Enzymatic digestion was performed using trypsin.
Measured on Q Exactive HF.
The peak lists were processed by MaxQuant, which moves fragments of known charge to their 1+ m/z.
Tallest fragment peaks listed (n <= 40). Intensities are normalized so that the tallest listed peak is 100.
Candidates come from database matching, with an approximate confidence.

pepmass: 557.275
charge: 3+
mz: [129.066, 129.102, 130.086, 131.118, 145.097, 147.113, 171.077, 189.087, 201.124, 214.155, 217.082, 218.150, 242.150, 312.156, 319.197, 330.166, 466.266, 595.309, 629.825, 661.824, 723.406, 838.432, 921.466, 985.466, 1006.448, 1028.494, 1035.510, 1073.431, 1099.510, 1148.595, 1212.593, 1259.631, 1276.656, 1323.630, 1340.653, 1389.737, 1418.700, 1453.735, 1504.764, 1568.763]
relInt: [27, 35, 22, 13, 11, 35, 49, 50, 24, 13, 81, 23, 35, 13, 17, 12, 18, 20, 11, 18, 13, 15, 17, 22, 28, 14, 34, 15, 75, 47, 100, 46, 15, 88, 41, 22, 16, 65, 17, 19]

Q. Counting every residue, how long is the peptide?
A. 14 residues.

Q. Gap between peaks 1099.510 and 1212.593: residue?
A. Measured gap 113.083 versus residue mass 113.084: a match to leucine or isoleucine (L/I).

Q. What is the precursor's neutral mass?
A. M = (m/z − 1.00728) × 3 = 1668.803 Da.

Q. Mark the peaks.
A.
mz,ion
129.102,y(1)-H2O
130.086,y(1)-NH3
147.113,y(1)
189.087,a(2)
201.124,y(2)-NH3
214.155,internal-LQ-CO
217.082,b(2)
218.150,y(2)
242.150,internal-LQ
312.156,b(3)-H2O
319.197,y(3)
330.166,b(3)
466.266,y(4)
595.309,y(5)
661.824,y(11)-H2O^2
723.406,y(6)
838.432,y(7)
921.466,y(8)-CH4SO
985.466,y(8)
1035.510,y(9)-CH4SO
1099.510,y(9)
1148.595,y(10)-CH4SO
1212.593,y(10)
1276.656,y(11)-CH4SO
1323.630,y(11)-NH3
1340.653,y(11)
1389.737,y(12)-CH4SO
1453.735,y(12)
1504.764,y(13)-CH4SO
1568.763,y(13)

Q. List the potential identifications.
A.
  TDLQLNM[+15.9949]DKEFTAK	0.99

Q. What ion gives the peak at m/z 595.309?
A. That's y(5) at m/z 595.309, in other words the last 5 residues (EFTAK), charge 1+.

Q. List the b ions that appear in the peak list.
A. b2 and b3.

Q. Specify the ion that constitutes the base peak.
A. m/z 1212.593, ion y(10), the last 10 residues (LNMDKEFTAK), charge 1+.